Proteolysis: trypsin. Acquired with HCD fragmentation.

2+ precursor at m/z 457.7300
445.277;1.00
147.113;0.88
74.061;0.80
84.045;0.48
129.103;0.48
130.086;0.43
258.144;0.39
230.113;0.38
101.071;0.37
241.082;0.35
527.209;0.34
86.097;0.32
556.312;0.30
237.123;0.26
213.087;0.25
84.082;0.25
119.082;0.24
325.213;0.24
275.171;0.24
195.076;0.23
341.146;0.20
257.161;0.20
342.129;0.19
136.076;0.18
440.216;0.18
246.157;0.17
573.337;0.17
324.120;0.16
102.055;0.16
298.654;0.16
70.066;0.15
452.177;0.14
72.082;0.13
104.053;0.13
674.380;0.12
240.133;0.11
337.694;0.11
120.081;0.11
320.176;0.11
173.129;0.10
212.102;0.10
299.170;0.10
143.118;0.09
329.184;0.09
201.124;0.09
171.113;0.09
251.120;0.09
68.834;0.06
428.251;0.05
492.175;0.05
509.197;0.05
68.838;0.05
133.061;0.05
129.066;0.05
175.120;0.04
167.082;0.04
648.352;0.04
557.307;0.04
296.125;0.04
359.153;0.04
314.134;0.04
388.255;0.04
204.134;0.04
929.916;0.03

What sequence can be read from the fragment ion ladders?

The precursor ion at m/z 457.7300 carries charge 2+, so its neutral mass is 913.445 Da.

y series from the C-terminal end, starting value H2O + H+ (19.018):
y1 147.113: +128.095 = K
y2 275.171: +128.058 = Q
y3 388.255: +113.084 = L/I
y4 445.277: +57.022 = G
y5 573.337: +128.060 = Q
y6 674.380: +101.043 = T
From the last y ion up to MH+: 240.07 = a gap, not read here

b ions read from the N-terminal end; the starting point is a proton (1.007):
b? 241.082: +240.075 = a gap, not read here
b? 342.129: +101.047 = T
b? 527.209: +185.080 = a gap that fits A + N, or G + Q (order open)
Last b -> MH+ - H2O (whole peptide): 369.23 = a gap, not read here

Combined: (240.075 Da)TQGLQK. These steps give only the mass of each gap. L is written for L/I.

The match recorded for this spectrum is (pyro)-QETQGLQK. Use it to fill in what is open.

(pyro)-QE accounts for the 240.075 gap (calc. 240.075).
Whole peptide: calculated 913.451 Da, measured 913.445.

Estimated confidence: good, 90%
Assignments: 74.061 -> T immonium, 84.045 -> a1, 84.082 -> K-NH3 immonium, 86.097 -> L/I immonium, 101.071 -> Q immonium, 102.055 -> E immonium, 129.103 -> y1-H2O, 130.086 -> y1-NH3, 143.118 -> internal GL-CO, 147.113 -> y1, 171.113 -> internal GL, 212.102 -> internal TQ-H2O, 213.087 -> a2, 230.113 -> internal TQ, 241.082 -> b2, 257.161 -> y2-H2O, 258.144 -> y2-NH3, 275.171 -> y2, 299.170 -> internal QGL, 314.134 -> a3, 324.120 -> b3-H2O, 329.184 -> y6-NH3 2+, 337.694 -> y6 2+, 341.146 -> internal ETQ-H2O, 342.129 -> b3, 359.153 -> internal ETQ, 388.255 -> y3, 428.251 -> y4-NH3, 445.277 -> y4, 452.177 -> b4-H2O, 509.197 -> b5-H2O, 527.209 -> b5, 556.312 -> y5-NH3, 573.337 -> y5, 674.380 -> y6